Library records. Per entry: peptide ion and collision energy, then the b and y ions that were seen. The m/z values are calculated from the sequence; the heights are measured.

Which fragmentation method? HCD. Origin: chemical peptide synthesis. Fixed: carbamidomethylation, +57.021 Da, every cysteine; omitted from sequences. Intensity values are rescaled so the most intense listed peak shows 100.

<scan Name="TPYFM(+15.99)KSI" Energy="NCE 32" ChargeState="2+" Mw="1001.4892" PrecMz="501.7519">
<ms2>
  <pt mz="132.102" intensity="17" assignment="y1"/>
  <pt mz="199.108" intensity="37" assignment="b2"/>
  <pt mz="219.134" intensity="26" assignment="y2"/>
  <pt mz="347.229" intensity="29" assignment="y3"/>
  <pt mz="362.171" intensity="15" assignment="b3"/>
  <pt mz="402.702" intensity="6" assignment="y6 2+"/>
  <pt mz="436.205" intensity="6" assignment="b7 2+"/>
  <pt mz="451.228" intensity="100" assignment="y7 2+"/>
  <pt mz="494.264" intensity="20" assignment="y4"/>
  <pt mz="509.239" intensity="8" assignment="b4"/>
  <pt mz="641.333" intensity="40" assignment="y5"/>
  <pt mz="656.275" intensity="6" assignment="b5"/>
  <pt mz="784.370" intensity="6" assignment="b6"/>
  <pt mz="804.396" intensity="40" assignment="y6"/>
  <pt mz="871.402" intensity="4" assignment="b7"/>
  <pt mz="901.449" intensity="11" assignment="y7"/>
</ms2>
</scan>

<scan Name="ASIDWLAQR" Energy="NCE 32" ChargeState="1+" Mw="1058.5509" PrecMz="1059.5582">
<ms2>
  <pt mz="159.076" intensity="2" assignment="b2"/>
  <pt mz="175.119" intensity="24" assignment="y1"/>
  <pt mz="303.178" intensity="4" assignment="y2"/>
  <pt mz="374.215" intensity="4" assignment="y3"/>
  <pt mz="387.187" intensity="13" assignment="b4"/>
  <pt mz="487.299" intensity="4" assignment="y4"/>
  <pt mz="573.267" intensity="12" assignment="b5"/>
  <pt mz="673.378" intensity="100" assignment="y5"/>
  <pt mz="686.351" intensity="7" assignment="b6"/>
  <pt mz="757.388" intensity="3" assignment="b7"/>
  <pt mz="788.405" intensity="3" assignment="y6"/>
</ms2>
</scan>

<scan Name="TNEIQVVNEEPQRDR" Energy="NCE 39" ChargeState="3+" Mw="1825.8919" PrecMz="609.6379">
<ms2>
  <pt mz="175.119" intensity="69" assignment="y1"/>
  <pt mz="216.098" intensity="100" assignment="b2"/>
  <pt mz="290.146" intensity="10" assignment="y2"/>
  <pt mz="336.183" intensity="28" assignment="y5 2+"/>
  <pt mz="345.140" intensity="51" assignment="b3"/>
  <pt mz="400.704" intensity="15" assignment="y6 2+"/>
  <pt mz="458.225" intensity="3" assignment="b4"/>
  <pt mz="465.225" intensity="5" assignment="y7 2+"/>
  <pt mz="522.247" intensity="17" assignment="y8 2+"/>
  <pt mz="571.781" intensity="37" assignment="y9 2+"/>
  <pt mz="621.315" intensity="41" assignment="y10 2+"/>
  <pt mz="671.358" intensity="14" assignment="y5"/>
  <pt mz="685.352" intensity="59" assignment="b6"/>
  <pt mz="741.887" intensity="34" assignment="y12 2+"/>
  <pt mz="800.401" intensity="3" assignment="y6"/>
  <pt mz="806.408" intensity="21" assignment="y13 2+"/>
  <pt mz="863.429" intensity="4" assignment="y14 2+"/>
  <pt mz="929.444" intensity="2" assignment="y7"/>
  <pt mz="1043.486" intensity="3" assignment="y8"/>
  <pt mz="1142.555" intensity="4" assignment="y9"/>
  <pt mz="1241.623" intensity="2" assignment="y10"/>
</ms2>
</scan>

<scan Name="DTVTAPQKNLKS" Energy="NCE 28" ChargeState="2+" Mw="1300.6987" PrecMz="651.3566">
<ms2>
  <pt mz="217.082" intensity="31" assignment="b2"/>
  <pt mz="234.145" intensity="31" assignment="y2"/>
  <pt mz="316.150" intensity="19" assignment="b3"/>
  <pt mz="407.743" intensity="19" assignment="y7 2+"/>
  <pt mz="417.198" intensity="25" assignment="b4"/>
  <pt mz="488.235" intensity="12" assignment="b5"/>
  <pt mz="493.785" intensity="25" assignment="y9 2+"/>
  <pt mz="543.319" intensity="25" assignment="y10 2+"/>
  <pt mz="593.843" intensity="12" assignment="y11 2+"/>
  <pt mz="598.835" intensity="12" assignment="b11 2+"/>
  <pt mz="814.478" intensity="100" assignment="y7"/>
  <pt mz="885.515" intensity="31" assignment="y8"/>
  <pt mz="955.484" intensity="12" assignment="b9"/>
  <pt mz="986.563" intensity="50" assignment="y9"/>
  <pt mz="1068.568" intensity="56" assignment="b10"/>
  <pt mz="1085.631" intensity="6" assignment="y10"/>
</ms2>
</scan>

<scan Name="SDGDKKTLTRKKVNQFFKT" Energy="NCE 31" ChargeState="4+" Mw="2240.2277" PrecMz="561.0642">
<ms2>
  <pt mz="120.066" intensity="82" assignment="y1"/>
  <pt mz="203.066" intensity="27" assignment="b2"/>
  <pt mz="248.160" intensity="9" assignment="y2"/>
  <pt mz="375.115" intensity="9" assignment="b4"/>
  <pt mz="567.320" intensity="9" assignment="b15 3+"/>
  <pt mz="616.343" intensity="27" assignment="b16 3+"/>
  <pt mz="623.047" intensity="18" assignment="y15 3+"/>
  <pt mz="665.365" intensity="100" assignment="b17 3+"/>
  <pt mz="680.397" intensity="36" assignment="y17 3+"/>
  <pt mz="708.064" intensity="64" assignment="b18 3+"/>
  <pt mz="718.739" intensity="9" assignment="y18 3+"/>
  <pt mz="924.010" intensity="9" assignment="b16 2+"/>
  <pt mz="997.545" intensity="18" assignment="b17 2+"/>
</ms2>
</scan>

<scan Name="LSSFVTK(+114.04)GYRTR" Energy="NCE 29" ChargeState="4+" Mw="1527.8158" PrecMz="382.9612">
<ms2>
  <pt mz="175.119" intensity="6" assignment="y1"/>
  <pt mz="201.123" intensity="9" assignment="b2"/>
  <pt mz="276.167" intensity="2" assignment="y2"/>
  <pt mz="288.155" intensity="1" assignment="b3"/>
  <pt mz="326.680" intensity="13" assignment="y5 2+"/>
  <pt mz="414.563" intensity="1" assignment="y9 3+"/>
  <pt mz="435.224" intensity="2" assignment="b4"/>
  <pt mz="447.749" intensity="21" assignment="y6 2+"/>
  <pt mz="498.273" intensity="100" assignment="y7 2+"/>
  <pt mz="534.292" intensity="1" assignment="b5"/>
  <pt mz="547.807" intensity="98" assignment="y8 2+"/>
  <pt mz="621.341" intensity="56" assignment="y9 2+"/>
  <pt mz="627.336" intensity="1" assignment="b10 2+"/>
  <pt mz="652.353" intensity="5" assignment="y5"/>
  <pt mz="664.857" intensity="13" assignment="y10 2+"/>
</ms2>
</scan>

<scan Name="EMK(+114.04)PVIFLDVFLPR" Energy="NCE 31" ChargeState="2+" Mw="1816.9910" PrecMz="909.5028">
<ms2>
  <pt mz="272.172" intensity="9" assignment="y2"/>
  <pt mz="385.256" intensity="5" assignment="y3"/>
  <pt mz="503.228" intensity="77" assignment="b3"/>
  <pt mz="532.324" intensity="6" assignment="y4"/>
  <pt mz="631.393" intensity="10" assignment="y5"/>
  <pt mz="658.392" intensity="3" assignment="y11 2+"/>
  <pt mz="699.349" intensity="2" assignment="b5"/>
  <pt mz="746.420" intensity="8" assignment="y6"/>
  <pt mz="779.461" intensity="15" assignment="y12 2+"/>
  <pt mz="812.433" intensity="3" assignment="b6"/>
  <pt mz="859.504" intensity="10" assignment="y7"/>
  <pt mz="959.502" intensity="1" assignment="b7"/>
  <pt mz="1006.572" intensity="29" assignment="y8"/>
  <pt mz="1119.656" intensity="17" assignment="y9"/>
  <pt mz="1218.724" intensity="4" assignment="y10"/>
  <pt mz="1315.777" intensity="100" assignment="y11"/>
</ms2>
</scan>

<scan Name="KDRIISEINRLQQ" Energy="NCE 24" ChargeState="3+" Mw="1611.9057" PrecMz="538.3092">
<ms2>
  <pt mz="147.076" intensity="100" assignment="y1"/>
  <pt mz="244.129" intensity="3" assignment="b2"/>
  <pt mz="257.161" intensity="1" assignment="b4 2+"/>
  <pt mz="275.135" intensity="10" assignment="y2"/>
  <pt mz="313.703" intensity="18" assignment="b5 2+"/>
  <pt mz="329.685" intensity="2" assignment="y5 2+"/>
  <pt mz="357.219" intensity="7" assignment="b6 2+"/>
  <pt mz="386.227" intensity="8" assignment="y6 2+"/>
  <pt mz="388.219" intensity="3" assignment="y3"/>
  <pt mz="421.740" intensity="32" assignment="b7 2+"/>
  <pt mz="450.749" intensity="2" assignment="y7 2+"/>
  <pt mz="478.282" intensity="36" assignment="b8 2+"/>
  <pt mz="494.265" intensity="2" assignment="y8 2+"/>
  <pt mz="513.314" intensity="2" assignment="b4"/>
  <pt mz="535.304" intensity="3" assignment="b9 2+"/>
  <pt mz="544.320" intensity="5" assignment="y4"/>
  <pt mz="613.354" intensity="8" assignment="b10 2+"/>
  <pt mz="626.398" intensity="4" assignment="b5"/>
  <pt mz="658.363" intensity="30" assignment="y5"/>
  <pt mz="669.896" intensity="15" assignment="b11 2+"/>
  <pt mz="685.399" intensity="4" assignment="y11 2+"/>
  <pt mz="733.926" intensity="56" assignment="b12 2+"/>
  <pt mz="742.913" intensity="14" assignment="y12 2+"/>
  <pt mz="771.447" intensity="10" assignment="y6"/>
  <pt mz="842.473" intensity="8" assignment="b7"/>
  <pt mz="900.490" intensity="3" assignment="y7"/>
  <pt mz="987.522" intensity="5" assignment="y8"/>
</ms2>
</scan>

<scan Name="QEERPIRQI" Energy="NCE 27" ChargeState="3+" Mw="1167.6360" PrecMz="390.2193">
<ms2>
  <pt mz="132.102" intensity="5" assignment="y1"/>
  <pt mz="258.108" intensity="2" assignment="b2"/>
  <pt mz="313.703" intensity="18" assignment="y5 2+"/>
  <pt mz="391.753" intensity="77" assignment="y6 2+"/>
  <pt mz="416.262" intensity="27" assignment="y3"/>
  <pt mz="455.249" intensity="7" assignment="b7 2+"/>
  <pt mz="456.275" intensity="100" assignment="y7 2+"/>
  <pt mz="519.278" intensity="10" assignment="b8 2+"/>
  <pt mz="520.796" intensity="50" assignment="y8 2+"/>
  <pt mz="529.346" intensity="12" assignment="y4"/>
  <pt mz="626.398" intensity="64" assignment="y5"/>
</ms2>
</scan>

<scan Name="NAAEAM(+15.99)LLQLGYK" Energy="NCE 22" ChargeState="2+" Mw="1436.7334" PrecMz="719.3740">
<ms2>
  <pt mz="147.113" intensity="27" assignment="y1"/>
  <pt mz="186.087" intensity="83" assignment="b2"/>
  <pt mz="257.124" intensity="67" assignment="b3"/>
  <pt mz="310.176" intensity="20" assignment="y2"/>
  <pt mz="367.198" intensity="63" assignment="y3"/>
  <pt mz="386.167" intensity="60" assignment="b4"/>
  <pt mz="457.204" intensity="27" assignment="b5"/>
  <pt mz="480.282" intensity="53" assignment="y4"/>
  <pt mz="526.794" intensity="10" assignment="y9 2+"/>
  <pt mz="591.315" intensity="10" assignment="y10 2+"/>
  <pt mz="604.240" intensity="20" assignment="b6"/>
  <pt mz="608.340" intensity="67" assignment="y5"/>
  <pt mz="626.834" intensity="77" assignment="y11 2+"/>
  <pt mz="662.352" intensity="13" assignment="y12 2+"/>
  <pt mz="717.324" intensity="23" assignment="b7"/>
  <pt mz="721.424" intensity="57" assignment="y6"/>
  <pt mz="830.408" intensity="23" assignment="b8"/>
  <pt mz="834.508" intensity="37" assignment="y7"/>
  <pt mz="958.466" intensity="23" assignment="b9"/>
  <pt mz="981.544" intensity="57" assignment="y8"/>
  <pt mz="1052.581" intensity="100" assignment="y9"/>
  <pt mz="1071.550" intensity="23" assignment="b10"/>
  <pt mz="1128.572" intensity="10" assignment="b11"/>
  <pt mz="1181.623" intensity="90" assignment="y10"/>
  <pt mz="1252.661" intensity="50" assignment="y11"/>
  <pt mz="1291.635" intensity="13" assignment="b12"/>
</ms2>
</scan>